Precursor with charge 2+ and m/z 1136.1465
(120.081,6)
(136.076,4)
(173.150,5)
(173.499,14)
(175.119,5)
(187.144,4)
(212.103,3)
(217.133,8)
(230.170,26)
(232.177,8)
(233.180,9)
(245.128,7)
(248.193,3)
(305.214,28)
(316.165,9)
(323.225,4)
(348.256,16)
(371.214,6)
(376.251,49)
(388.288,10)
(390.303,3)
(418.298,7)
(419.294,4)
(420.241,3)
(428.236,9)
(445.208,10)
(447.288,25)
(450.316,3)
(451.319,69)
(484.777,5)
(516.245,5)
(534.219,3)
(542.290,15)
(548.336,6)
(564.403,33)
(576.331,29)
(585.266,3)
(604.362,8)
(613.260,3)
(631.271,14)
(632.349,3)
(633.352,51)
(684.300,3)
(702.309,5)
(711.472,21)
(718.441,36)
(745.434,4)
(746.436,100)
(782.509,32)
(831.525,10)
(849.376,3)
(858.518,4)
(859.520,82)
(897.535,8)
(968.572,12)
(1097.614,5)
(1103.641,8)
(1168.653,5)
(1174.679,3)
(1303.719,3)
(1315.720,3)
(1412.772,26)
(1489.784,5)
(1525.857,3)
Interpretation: [TMTpro]-AAEGLLPFAEADAFLK[TMTpro]
Match probability: 99%
Modified residues: a TMTpro tag on the N-terminus and a TMTpro tag on K16
Chemical formula: C94[13C]14H169N19[15N]4O29
Theoretical neutral mass: 2270.2808 Da
Protein match: MAP7 domain-containing protein 1 (Map7d1, A0A8I5ZM56)
Taxon: Rattus norvegicus
Precursor neutral mass: 2270.278 Da
Order not shown by the fragments: none
Peak labels: y1 = 451.319 | y2 = 564.403 | y3 = 711.472 | y4 = 782.509 | y5 = 897.535 | y6 = 968.572 | y7 = 1097.614 | y8 = 1168.653 | y9 = 1315.720 | y10 = 1412.772 | y11 = 1525.857 | b1 = 376.251 | b2 = 447.288 | b3 = 576.331 | b4 = 633.352 | b5 = 746.436 | b6 = 859.520 | b8 = 1103.641 | b9 = 1174.679 | b10 = 1303.719 | b12 = 1489.784 | a1 = 348.256 | a2 = 419.294 | a3 = 548.336 | a5 = 718.441 | a6 = 831.525 | internal-PF-CO = 217.133 | internal-PF = 245.128 | internal-PFA = 316.165 | internal-PFAE = 445.208 | internal-PFAEA = 516.245 | internal-PFAEAD = 631.271 | Imm-F = 120.081 | tag ion = 305.214

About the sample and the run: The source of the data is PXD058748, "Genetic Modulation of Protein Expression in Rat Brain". Organism: Rattus norvegicus. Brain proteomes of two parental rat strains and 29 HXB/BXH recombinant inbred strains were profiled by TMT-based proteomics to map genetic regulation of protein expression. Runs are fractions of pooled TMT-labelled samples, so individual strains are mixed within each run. Conditions of this sample: material: whole brain. The sample was digested using trypsin. The instrument was Orbitrap Fusion, and the fragmentation method was HCD.